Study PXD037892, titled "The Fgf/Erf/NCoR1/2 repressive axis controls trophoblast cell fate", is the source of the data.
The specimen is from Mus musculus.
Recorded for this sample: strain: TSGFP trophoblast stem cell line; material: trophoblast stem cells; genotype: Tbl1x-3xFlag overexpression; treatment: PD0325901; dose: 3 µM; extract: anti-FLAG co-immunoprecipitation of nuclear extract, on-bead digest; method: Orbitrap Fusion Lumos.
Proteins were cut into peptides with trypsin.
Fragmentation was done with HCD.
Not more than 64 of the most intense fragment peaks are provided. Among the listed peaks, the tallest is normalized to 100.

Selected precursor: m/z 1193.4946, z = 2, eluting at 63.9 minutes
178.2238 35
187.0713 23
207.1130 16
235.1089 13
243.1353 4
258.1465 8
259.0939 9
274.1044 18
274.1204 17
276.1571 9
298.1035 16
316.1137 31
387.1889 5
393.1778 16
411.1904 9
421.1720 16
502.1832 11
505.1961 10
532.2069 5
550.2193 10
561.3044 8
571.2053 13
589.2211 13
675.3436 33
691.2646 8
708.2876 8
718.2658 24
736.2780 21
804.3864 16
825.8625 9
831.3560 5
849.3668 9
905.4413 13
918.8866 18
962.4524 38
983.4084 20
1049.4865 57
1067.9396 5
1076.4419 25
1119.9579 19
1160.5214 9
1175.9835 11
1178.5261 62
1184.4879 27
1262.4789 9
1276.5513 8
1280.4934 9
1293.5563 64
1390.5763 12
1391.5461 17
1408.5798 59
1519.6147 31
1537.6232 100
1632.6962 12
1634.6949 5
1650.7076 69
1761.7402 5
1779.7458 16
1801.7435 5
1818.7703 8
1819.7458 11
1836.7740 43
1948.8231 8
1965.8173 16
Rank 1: FSGEEGEIEDDESGTENREEK
Assignment confidence: near certain
Close rivals: none
Mods: none | Share of listed intensity explained: 89% | Backbone bonds with an ion: 17 of 20 | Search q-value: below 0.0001 | Species: Mus musculus | Observed mass: 2384.975 Da
Peaks accounted for: int(GE) (187.0713); a(2) (207.1130); b(2) (235.1089); int(EI) (243.1353); y(2)-H2O (258.1465); int(EE) (259.0939); int(SGE) (274.1044); b(3)-H2O (274.1204); y(2) (276.1571); int(GEE-H2O) (298.1035); int(GEE) (316.1137); y(3)-H2O (387.1889); a(4) (393.1778); b(4) (421.1720); b(5)-H2O (532.2069); b(5) (550.2193); y(4) (561.3044); b(6)-H2O (589.2211); y(5) (675.3436); a(7) (708.2876); b(7)-H2O (718.2658); b(7) (736.2780); y(6) (804.3864); y(14)^2 (825.8625); b(8)-H2O (831.3560); b(8) (849.3668); y(7) (905.4413); y(16)^2 (918.8866); y(8) (962.4524); y(17)^2 (983.4084); y(9) (1049.4865); y(19)-NH3^2 (1067.9396); y(19)^2 (1076.4419); y(20)^2 (1119.9579); y(10)-H2O (1160.5214); y(10) (1178.5261); precursor-H2O^2 (1184.4879); y(11) (1293.5563); y(12)-H2O (1390.5763); y(12)-NH3 (1391.5461); y(12) (1408.5798); y(13)-H2O (1519.6147); y(13) (1537.6232); y(14)-H2O (1632.6962); y(14) (1650.7076); y(15)-H2O (1761.7402); y(15) (1779.7458); y(16)-H2O (1818.7703); y(16)-NH3 (1819.7458); y(16) (1836.7740); y(17) (1965.8173)